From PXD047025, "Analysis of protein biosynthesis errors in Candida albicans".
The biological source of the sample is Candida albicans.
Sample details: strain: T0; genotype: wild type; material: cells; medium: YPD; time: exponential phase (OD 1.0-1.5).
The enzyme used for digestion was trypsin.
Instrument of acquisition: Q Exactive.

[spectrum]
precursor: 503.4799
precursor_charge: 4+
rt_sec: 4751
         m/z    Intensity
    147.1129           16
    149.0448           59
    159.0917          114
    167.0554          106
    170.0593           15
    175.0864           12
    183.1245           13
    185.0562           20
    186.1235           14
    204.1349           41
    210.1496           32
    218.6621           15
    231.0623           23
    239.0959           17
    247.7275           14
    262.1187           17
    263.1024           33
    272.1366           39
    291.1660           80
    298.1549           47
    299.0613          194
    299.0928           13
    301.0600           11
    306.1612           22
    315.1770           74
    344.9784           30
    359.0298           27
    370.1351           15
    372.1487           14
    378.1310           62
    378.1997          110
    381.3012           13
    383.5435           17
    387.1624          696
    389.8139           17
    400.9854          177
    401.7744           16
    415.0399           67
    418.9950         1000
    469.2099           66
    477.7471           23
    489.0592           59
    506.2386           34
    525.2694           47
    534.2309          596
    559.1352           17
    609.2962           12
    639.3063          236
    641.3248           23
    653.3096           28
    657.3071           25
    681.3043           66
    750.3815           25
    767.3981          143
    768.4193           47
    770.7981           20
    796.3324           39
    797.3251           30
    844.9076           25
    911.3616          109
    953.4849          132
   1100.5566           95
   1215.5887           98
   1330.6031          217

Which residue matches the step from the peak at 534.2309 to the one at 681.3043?
The separation is 147.0734, consistent with phenylalanine (F) at residue mass 147.0684.

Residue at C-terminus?
Lysine, K.

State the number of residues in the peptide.
It has 16 residues.

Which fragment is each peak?
147.1129: y1; 159.0917: imm W; 186.1235: y2-H2O; 204.1349: y2; 231.0623: int DD; 262.1187: int NF; 263.1024: int DF; 272.1366: b2; 291.1660: y3; 370.1351: b3-NH3; 378.1310: int DDF; 378.1997: y4; 387.1624: b3; 506.2386: a4; 525.2694: y5; 534.2309: b4; 639.3063: y6; 653.3096: a5; 681.3043: b5; 750.3815: y7-NH3; 767.3981: y7; 796.3324: b6; 911.3616: b7; 953.4849: y8; 1100.5566: y9; 1215.5887: y10; 1330.6031: y11

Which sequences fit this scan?
RDDFFDDFWKNFSSGK (0.99)

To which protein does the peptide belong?
Small heat shock protein 21 (HSP21, Q5AHH4), residues 62 to 77.

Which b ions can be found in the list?
b2, b3, b4, b5, b6 and b7.

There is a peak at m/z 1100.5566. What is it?
The signal at m/z 1100.5566 corresponds to y9, namely the last 9 residues (FWKNFSSGK), charge 1+.

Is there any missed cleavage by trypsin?
Cleavage did not occur after R1 and K10; the total is 2.